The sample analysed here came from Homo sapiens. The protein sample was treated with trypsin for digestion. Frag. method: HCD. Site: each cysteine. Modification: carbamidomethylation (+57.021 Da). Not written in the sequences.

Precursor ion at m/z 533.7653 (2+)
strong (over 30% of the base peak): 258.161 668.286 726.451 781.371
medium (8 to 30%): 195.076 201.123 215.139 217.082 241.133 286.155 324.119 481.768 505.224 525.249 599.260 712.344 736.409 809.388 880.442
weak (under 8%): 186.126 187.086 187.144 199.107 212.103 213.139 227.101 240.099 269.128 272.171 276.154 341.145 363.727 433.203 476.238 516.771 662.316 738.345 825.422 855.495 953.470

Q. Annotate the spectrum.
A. y2 +Q(+0.98)K 276.154; y4 +ND 505.224; y5 +Y 668.286; y6 +I 781.371; y7 +V 880.442; b2 +WV 286.155; a2 258.161; p-NH3²⁺ 525.249

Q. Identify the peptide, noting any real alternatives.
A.
* WVIYNDQ(+0.98)K (confidence 0.95)

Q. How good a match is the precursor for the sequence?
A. Error +2.8 ppm vs. calculated m/z 533.7638.